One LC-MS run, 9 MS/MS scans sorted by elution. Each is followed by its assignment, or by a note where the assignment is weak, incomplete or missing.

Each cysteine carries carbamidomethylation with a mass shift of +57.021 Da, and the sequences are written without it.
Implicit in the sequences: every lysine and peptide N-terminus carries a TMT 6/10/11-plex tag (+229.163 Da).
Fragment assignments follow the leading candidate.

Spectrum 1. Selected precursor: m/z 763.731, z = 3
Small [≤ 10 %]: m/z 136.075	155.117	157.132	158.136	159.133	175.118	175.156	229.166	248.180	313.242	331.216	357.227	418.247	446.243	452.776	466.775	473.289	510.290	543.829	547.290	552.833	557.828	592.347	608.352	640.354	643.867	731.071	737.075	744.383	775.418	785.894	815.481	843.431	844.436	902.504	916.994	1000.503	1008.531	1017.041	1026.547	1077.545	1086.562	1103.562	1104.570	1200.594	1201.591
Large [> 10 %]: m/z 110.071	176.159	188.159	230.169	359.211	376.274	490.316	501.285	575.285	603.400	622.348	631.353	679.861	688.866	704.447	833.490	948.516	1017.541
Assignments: y1 376.27; y2 490.32; y3 603.40; y4 704.45; y5 833.49; b1 359.21; b2 446.24; b3 575.29; b4^2 466.78; y2-NH3 473.29; y5-H2O 815.48; b5-H3PO4^2 501.29; b6-H3PO4^2 557.83; b7-H3PO4^2 622.35; a1 331.22; a2 418.25; a3 547.29; whole tag 230.17
Sequences that fit:
* ESEKS[Phospho]LENETLNK selected as M+1 (confidence 80%)
* ESEKSLEN[Deamidated]ET[Phospho]LNK (confidence 15%)

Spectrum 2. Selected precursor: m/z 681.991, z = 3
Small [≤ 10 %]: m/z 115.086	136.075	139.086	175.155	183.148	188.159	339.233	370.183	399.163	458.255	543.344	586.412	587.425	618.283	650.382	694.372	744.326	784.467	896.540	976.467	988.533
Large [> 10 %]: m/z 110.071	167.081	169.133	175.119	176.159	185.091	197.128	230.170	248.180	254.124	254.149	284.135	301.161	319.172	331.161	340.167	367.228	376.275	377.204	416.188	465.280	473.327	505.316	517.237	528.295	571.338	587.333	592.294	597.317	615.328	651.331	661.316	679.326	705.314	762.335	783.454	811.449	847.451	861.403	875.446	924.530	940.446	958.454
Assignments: y1 175.12; y3 319.17; b1 377.20; b3 592.29; b4 679.33; b6 875.45; b7 988.53; y3-H2O 301.16; y4-H2O 416.19; y5-H2O 517.24; y6-H2O 618.28; y7-H3PO4 705.31; y8-H3PO4 762.34; y9-H3PO4 861.40; y10-H3PO4 958.45; b3-CH4SO 528.30; b4-CH4SO 615.33; b4-H2O 661.32; b6-CH4SO 811.45; b7-CH4SO 924.53; a4 651.33; a6 847.45; int PVG 254.15; whole tag 230.17
Sequences that fit:
* M[Oxidation]TNSPVLPVGS[Phospho]TTN[Deamidated]GSR (confidence 70%)

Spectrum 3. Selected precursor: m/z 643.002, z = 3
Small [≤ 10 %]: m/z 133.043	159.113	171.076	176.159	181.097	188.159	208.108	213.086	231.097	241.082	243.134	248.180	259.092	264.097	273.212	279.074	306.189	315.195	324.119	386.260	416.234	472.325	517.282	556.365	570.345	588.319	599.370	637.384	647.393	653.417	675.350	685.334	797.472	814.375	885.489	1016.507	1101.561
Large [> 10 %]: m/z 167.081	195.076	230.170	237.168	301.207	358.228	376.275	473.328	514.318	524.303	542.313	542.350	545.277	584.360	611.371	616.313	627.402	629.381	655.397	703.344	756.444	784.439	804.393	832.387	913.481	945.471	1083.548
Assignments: y1 376.28; y2 473.33; y2^2 237.17; b1 301.21; b2 358.23; b4 542.31; b5 655.40; b6 784.44; b7 913.48; b9 1101.56; y3-H3PO4 542.35; y4-H3PO4 629.38; y4-H3PO4^2 315.20; b4-H2O 524.30; b5-H2O 637.38; b9-H2O 1083.55; a1 273.21; a4 514.32; a5 627.40; a6 756.44; a7 885.49; int ET-H2O 213.09; int ET 231.10; int EE-H2O 241.08; int LE 243.13; int EE 259.09; whole tag 230.17
Sequences that fit:
* AGPSLEETSVSS[Phospho]PK (confidence 90%)
* AGPSLEETSVS[Phospho]SPK (confidence 5%)
The peaks do not settle the modification site.
Elemental formula: C74[13C]8H138N17[15N]2O31P
Intensity explained: 62%
Bond coverage: 9 of 13

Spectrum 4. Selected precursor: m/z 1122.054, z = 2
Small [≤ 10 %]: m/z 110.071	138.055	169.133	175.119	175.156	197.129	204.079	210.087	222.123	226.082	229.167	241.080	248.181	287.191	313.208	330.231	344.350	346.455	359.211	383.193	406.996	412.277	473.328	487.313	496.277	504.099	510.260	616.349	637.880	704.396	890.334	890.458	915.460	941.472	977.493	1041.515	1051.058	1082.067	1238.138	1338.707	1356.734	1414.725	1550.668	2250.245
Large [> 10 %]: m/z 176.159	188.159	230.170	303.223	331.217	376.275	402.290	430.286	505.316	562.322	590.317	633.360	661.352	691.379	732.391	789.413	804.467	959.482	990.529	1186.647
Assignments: y1 376.28; y2 505.32; y4 691.38; y5 804.47; y7 990.53; y9 1186.65; b1 331.22; b2 430.29; b3 590.32; b4 661.35; b5 732.39; b6 789.41; b7 890.46; y2-H2O 487.31; y3-H2O 616.35; b2-H2O 412.28; b8-H3PO4 959.48; a1 303.22; a2 402.29; a3 562.32; a4 633.36; a5 704.40; int PV-CO 169.13; int PV 197.13; int PVGE 383.19; int PVGEI 496.28; whole tag 230.17
Sequences that fit:
* TVCAAGTS[Phospho]PVGEIGEEK (confidence 99%)
Elemental formula: C86[13C]8H158N21[15N]2O35PS
Intensity explained: 74%
Bond coverage: 13 of 16

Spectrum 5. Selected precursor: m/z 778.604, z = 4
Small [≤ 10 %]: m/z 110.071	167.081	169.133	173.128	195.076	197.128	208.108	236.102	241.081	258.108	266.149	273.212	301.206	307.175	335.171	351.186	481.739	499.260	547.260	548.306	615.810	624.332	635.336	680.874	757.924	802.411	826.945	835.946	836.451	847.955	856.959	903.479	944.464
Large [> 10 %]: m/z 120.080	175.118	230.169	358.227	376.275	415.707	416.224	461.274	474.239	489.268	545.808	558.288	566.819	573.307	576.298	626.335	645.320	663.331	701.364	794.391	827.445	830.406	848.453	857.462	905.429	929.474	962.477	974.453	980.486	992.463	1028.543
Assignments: y1 175.12; b1 301.21; b2 358.23; b3 489.27; b4 576.30; b5 663.33; b7 905.43; b8 992.46; y5-H3PO4 626.34; y10-H3PO4^2 615.81; b4-H2O 558.29; b5-H2O 645.32; b8-H2O 974.45; a1 273.21; a3 461.27; a4 548.31; a5 635.34; whole tag 230.17
Sequences that fit:
* AGMSSNQSISS[Phospho]PVLDAVPRT[Phospho]PS[Phospho]RER (confidence 55%)
* AGMSSNQSIS[Phospho]SPVLDAVPRT[Phospho]PS[Phospho]RER (confidence 25%)
The peaks do not settle the modification site.

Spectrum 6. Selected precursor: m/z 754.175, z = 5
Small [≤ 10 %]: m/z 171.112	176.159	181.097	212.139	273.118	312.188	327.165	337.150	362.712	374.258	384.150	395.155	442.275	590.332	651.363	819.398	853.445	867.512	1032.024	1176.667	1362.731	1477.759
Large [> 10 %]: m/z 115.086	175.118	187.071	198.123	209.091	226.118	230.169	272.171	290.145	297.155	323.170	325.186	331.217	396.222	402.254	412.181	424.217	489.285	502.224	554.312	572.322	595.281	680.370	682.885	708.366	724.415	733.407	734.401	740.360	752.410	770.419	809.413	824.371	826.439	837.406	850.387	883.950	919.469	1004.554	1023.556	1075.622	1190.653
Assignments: y1 175.12; y2 290.15; y4 502.22; y12^2 682.89; y13^2 733.41; y15^2 826.44; y16^2 883.95; y17^2 919.47; y19^2 1032.02; b1 331.22; b2 402.25; b3 489.29; y2-NH3 273.12; y6-NH3 740.36; y7-NH3 853.45; y9-NH3 1023.56; b4-H3PO4 572.32; b6-H3PO4 770.42; b6-H2O 850.39; a2 374.26; int GL 171.11; int AN[Deamidated] 187.07; int PQ-CO 198.12; int PQ 226.12; int PQA 297.16; int PPQ 323.17; int PQV 325.19; int PQT 327.17; int PQVA 396.22; int PQAN[Deamidated] 412.18; int TPPQ 424.22; whole tag 230.17
Sequences that fit:
* TAST[Phospho]PTPPQTGGGLEPQAN[Deamidated]GETPQVAVIVRPDDR (confidence 90%)
Elemental formula: C154[13C]4H258N44[15N]O59P
Intensity explained: 63%
Bond coverage: 12 of 33

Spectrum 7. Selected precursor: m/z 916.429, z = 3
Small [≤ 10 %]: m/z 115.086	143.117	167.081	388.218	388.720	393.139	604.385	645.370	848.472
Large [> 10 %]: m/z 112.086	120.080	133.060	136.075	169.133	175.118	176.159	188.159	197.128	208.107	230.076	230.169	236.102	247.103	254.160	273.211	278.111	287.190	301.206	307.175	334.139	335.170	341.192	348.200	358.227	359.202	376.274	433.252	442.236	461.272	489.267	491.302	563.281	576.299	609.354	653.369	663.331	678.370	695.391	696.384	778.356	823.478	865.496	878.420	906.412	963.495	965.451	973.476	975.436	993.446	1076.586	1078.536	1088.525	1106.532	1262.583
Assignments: y1 175.12; y3 359.20; b1 301.21; b2 358.23; b3 489.27; b4 576.30; b5 663.33; b6 778.36; b7 906.41; y3-H2O 341.19; y4-H3PO4 442.24; y6-H3PO4 695.39; y6-H3PO4^2 348.20; y8-H3PO4 865.50; y8-H3PO4^2 433.25; y12-H3PO4^2 645.37; b8-H3PO4 975.44; b9-H3PO4 1088.53; b11-H3PO4 1262.58; a1 273.21; a3 461.27; a7 878.42; int PV-CO 169.13; int PV 197.13; int PR 254.16; immonium R-NH3 112.09; whole tag 230.17
Sequences that fit:
* AGMSSN[Deamidated]QS[Phospho]ISSPVLDAVPRT[Phospho]PSR (confidence 90%)
Elemental formula: C105[13C]4H186N31[15N]O44P2S
Intensity explained: 54%
Bond coverage: 9 of 22

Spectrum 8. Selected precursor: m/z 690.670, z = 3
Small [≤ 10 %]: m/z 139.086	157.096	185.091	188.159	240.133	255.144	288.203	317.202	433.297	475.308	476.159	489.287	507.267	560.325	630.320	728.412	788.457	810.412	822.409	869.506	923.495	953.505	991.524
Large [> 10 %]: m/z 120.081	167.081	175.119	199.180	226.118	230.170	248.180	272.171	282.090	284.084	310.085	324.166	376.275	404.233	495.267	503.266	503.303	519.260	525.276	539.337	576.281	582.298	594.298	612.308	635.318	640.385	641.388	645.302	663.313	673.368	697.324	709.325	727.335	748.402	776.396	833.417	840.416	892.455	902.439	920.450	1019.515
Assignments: y1 175.12; y2 272.17; b1 317.20; b2 404.23; b3 519.26; b4 576.28; b5 663.31; b6 776.40; b7 833.42; b8 920.45; b9 1019.52; y2-NH3 255.14; y5-H3PO4 525.28; y6-H3PO4 612.31; y7-H3PO4 727.34; y8-H3PO4 840.42; y9-H3PO4 953.51; b5-H2O 645.30; b8-H2O 902.44; a5 635.32; a6 748.40; a8 892.46; a9 991.52; int SP-CO 157.10; int SP-H2O 167.08; int SP 185.09; whole tag 230.17
Sequences that fit:
* SSDGSLGSVLLDSPSS[Phospho]PR (confidence 85%)
* SSDGSLGSVLLDSPS[Phospho]SPR (confidence 10%)
* SSDGSLGSVLLDS[Phospho]PSSPR (confidence 5%)
The peaks do not settle the modification site.
Elemental formula: C80[13C]4H142N22[15N]O35P
Intensity explained: 58%
Bond coverage: 11 of 17

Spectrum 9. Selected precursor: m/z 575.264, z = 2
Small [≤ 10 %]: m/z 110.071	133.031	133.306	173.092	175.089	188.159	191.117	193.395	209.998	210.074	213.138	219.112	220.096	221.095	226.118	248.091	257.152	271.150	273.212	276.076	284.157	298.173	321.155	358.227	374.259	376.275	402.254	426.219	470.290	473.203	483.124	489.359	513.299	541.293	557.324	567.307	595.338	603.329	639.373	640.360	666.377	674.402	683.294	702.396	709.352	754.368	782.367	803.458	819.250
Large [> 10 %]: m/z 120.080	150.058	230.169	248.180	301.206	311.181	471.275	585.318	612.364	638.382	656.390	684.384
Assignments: y1 150.06; y2 221.10; b1 301.21; b2 402.25; b4 683.29; b5 782.37; b3-H3PO4 471.28; b4-H3PO4 585.32; b5-H3PO4 684.38; a1 273.21; a2 374.26; a5 754.37; int FA-CO 191.12; int FA 219.11; immonium F 120.08; whole tag 230.17
Sequences that fit:
* ATS[Phospho]NVFAM (confidence 98%)
Elemental formula: C44[13C]4H78N10[15N]O17PS
Intensity explained: 57%
Bond coverage: 6 of 7

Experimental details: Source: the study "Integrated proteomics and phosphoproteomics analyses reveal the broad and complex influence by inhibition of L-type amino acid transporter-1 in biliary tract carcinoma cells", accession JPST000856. Organism: Homo sapiens. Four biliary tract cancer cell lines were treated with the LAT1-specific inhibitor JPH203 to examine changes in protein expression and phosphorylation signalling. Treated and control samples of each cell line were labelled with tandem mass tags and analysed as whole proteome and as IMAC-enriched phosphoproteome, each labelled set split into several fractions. Conditions of this sample: strain: KKU-100; material: biliary tract cancer cells; extract: IMAC phosphopeptide enrichment. Digestion enzyme: trypsin. For these measurements the instrument was Q Exactive.